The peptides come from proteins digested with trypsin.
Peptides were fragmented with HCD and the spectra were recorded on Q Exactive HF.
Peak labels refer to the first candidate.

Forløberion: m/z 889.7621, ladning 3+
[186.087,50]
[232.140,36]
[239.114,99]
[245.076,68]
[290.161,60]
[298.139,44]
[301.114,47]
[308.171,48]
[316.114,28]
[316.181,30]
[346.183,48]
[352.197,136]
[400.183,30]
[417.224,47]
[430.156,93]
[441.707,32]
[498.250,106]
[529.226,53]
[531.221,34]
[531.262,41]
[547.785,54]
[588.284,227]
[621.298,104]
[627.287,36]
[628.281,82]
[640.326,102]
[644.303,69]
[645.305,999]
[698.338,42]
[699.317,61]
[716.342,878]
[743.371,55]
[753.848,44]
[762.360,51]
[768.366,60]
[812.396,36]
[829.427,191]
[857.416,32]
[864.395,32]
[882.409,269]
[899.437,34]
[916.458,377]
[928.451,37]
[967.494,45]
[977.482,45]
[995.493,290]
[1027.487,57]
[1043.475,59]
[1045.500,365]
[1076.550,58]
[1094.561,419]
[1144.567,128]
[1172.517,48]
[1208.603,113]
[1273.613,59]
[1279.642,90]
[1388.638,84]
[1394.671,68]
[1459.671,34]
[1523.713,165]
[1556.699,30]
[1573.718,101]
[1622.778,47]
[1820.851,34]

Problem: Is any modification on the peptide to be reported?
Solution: Nope.

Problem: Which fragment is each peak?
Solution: y7 = 645.305; y8 = 716.342; b10 = 1094.561; y10 = 916.458; y11 = 1045.500; b9 = 995.493; b8 = 882.409; y6 = 588.284; y9 = 829.427; b14 = 1523.713; b3 = 352.197; y12 = 1144.567; b11 = 1208.603; b9²⁺ = 498.250; b6 = 621.298; b12²⁺ = 640.326; y16 = 1573.718; b2 = 239.114; int. NADE = 430.156; b12 = 1279.642; y14 = 1388.638; y7-NH3 = 628.281; int. PGDFNL = 644.303; b13 = 1394.671; int. DE = 245.076; y8-NH3 = 699.317; b7 = 768.366; y13 = 1273.613; b10-H2O = 1076.550; y11-H2O = 1027.487; b10²⁺ = 547.785; b14²⁺ = 762.360; int. NA = 186.087; y3 = 346.183; int. NAD = 301.114; b15 = 1622.778; y4 = 417.224; a9 = 967.494; b9-H2O = 977.482; b14-NH3²⁺ = 753.848; y5 = 531.262; y2 = 232.140; y9-NH3 = 812.396; y15 = 1459.671; b17-H2O = 1820.851; y10-NH3 = 899.437; int. PGDFN = 531.221; b8-H2O = 864.395; b8²⁺ = 441.707; y16-NH3 = 1556.699; int. VNAD = 400.183; int. ADE = 316.114

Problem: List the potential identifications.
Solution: HTIPGDFNLVNADEVESLAGGNANGR, probability 99%

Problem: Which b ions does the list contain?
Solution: b2, b3, b6, b7, b8, b9, b10, b11, b12, b13, b14 and b15.